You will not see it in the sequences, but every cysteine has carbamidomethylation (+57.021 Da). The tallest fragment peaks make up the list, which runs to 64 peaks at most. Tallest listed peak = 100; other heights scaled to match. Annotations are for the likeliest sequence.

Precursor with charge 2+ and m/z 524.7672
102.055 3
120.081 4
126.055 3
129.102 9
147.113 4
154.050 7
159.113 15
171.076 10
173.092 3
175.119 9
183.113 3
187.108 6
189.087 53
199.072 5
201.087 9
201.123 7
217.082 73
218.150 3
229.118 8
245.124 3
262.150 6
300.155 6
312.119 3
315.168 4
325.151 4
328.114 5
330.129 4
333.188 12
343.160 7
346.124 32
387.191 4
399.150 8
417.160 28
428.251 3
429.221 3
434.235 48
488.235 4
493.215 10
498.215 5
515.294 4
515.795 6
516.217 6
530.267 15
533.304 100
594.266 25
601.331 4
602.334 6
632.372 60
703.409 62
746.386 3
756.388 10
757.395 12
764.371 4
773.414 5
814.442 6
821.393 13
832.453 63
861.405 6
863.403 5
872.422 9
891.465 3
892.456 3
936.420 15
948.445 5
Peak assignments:
y1	175.12
y2	262.15
y3	333.19
y4	434.24
y5	533.30
y6	632.37
y7	703.41
y8	832.45
b2	217.08
b3	346.12
b4	417.16
y2-NH3	245.12
y5-H2O	515.29
y8-H2O	814.44
b2-H2O	199.07
b3-H2O	328.11
b4-H2O	399.15
b5-H2O	498.22
a2	189.09
internal-TA	173.09
internal-VT-H2O	183.11
internal-EA	201.09
internal-VT	201.12
internal-EAV	300.16
internal-EEA-H2O	312.12
internal-EEA	330.13
immonium E	102.06
Candidate sequences:
1. SEEAVVTASR 0.99
Monoisotopic mass: 1047.5197 Da | Mass error: +0.2 ppm | Share of listed intensity explained: 70% | Bonds covered: 8 of 9 | Measured neutral mass: 1047.520 Da

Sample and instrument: Experimental condition: run type: standard. Fragmentation method: HCD. Material: synthetic peptides.